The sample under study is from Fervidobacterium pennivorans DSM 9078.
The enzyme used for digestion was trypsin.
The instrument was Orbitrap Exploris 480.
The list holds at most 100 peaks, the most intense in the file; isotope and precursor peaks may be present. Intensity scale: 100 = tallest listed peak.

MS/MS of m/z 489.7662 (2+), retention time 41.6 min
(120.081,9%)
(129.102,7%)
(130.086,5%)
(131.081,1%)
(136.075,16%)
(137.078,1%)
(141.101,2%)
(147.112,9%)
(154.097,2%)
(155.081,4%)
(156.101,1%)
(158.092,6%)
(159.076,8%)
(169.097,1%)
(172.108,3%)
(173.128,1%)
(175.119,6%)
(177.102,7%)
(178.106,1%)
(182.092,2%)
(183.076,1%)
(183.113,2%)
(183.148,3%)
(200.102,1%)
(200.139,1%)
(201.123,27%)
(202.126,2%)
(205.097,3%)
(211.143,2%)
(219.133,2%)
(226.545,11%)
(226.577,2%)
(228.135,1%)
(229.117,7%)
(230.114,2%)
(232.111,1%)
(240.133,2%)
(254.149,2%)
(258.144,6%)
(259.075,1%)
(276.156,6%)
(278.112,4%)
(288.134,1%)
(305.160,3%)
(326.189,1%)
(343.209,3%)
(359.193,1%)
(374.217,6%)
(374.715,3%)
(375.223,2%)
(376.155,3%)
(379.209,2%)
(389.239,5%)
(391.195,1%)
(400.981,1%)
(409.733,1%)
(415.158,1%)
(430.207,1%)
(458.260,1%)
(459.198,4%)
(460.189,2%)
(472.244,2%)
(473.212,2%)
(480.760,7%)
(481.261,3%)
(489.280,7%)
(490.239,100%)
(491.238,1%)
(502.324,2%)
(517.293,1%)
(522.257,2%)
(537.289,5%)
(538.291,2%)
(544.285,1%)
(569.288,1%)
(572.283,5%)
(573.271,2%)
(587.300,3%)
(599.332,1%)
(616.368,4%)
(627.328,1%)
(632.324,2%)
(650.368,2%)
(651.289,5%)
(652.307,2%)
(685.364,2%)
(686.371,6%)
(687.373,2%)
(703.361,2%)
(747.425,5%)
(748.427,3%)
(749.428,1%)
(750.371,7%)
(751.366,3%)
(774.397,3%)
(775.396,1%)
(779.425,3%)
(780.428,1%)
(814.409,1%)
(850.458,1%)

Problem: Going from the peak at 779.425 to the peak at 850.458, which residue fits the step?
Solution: A difference of 71.033 is observed; it matches alanine (A), residue mass 71.037.

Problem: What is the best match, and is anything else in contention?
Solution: QAYNILEK
How sure: 99%

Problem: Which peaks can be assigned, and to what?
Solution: 136.075 immonium Y, 147.112 y1, 480.760 parent-H2O 2+, 129.102 y1-H2O, 276.156 y2, 258.144 y2-H2O, 130.086 y1-NH3, 389.239 y3, 572.283 b5-H2O, 616.368 y5, 459.198 b4-H2O, 779.425 y6, 481.261 parent-H2O 2+ 13C, 172.108 a2, 573.271 b5-NH3, 685.364 b6-H2O, 502.324 y4, 182.092 b2-H2O, 460.189 b4-NH3, 814.409 b7-H2O, 850.458 y7, 391.195 internal YNI, 183.076 b2-NH3, 599.332 y5-NH3, 137.078 immonium Y 13C, 780.428 y6 13C, 200.102 b2

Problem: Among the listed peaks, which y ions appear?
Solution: y1, y2, y3, y4, y5, y6 and y7.